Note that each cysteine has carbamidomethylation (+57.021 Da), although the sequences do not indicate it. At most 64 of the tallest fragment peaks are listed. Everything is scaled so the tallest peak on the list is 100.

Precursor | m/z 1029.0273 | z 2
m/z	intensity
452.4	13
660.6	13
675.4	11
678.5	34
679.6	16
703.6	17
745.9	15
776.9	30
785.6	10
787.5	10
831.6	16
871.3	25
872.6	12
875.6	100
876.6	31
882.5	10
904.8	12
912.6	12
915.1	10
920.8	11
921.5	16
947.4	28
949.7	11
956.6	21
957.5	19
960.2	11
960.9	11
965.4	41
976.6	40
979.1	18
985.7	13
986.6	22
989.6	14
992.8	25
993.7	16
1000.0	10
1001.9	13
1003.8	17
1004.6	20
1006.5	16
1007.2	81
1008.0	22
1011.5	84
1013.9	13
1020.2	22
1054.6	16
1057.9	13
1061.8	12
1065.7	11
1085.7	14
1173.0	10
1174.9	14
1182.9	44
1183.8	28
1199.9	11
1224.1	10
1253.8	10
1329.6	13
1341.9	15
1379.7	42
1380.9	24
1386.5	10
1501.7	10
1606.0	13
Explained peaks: nothing assigned
Candidates: unknown

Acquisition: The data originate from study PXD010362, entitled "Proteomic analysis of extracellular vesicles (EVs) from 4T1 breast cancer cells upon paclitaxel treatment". Sample: Mus musculus. The sample: strain: 4T1; material: extracellular vesicles; treatment: paclitaxel; time: 72 h; medium: EV-depleted medium with 5% FBS. Instrument: LTQ Orbitrap Elite. Fragment tolerance: 0.5 m/z.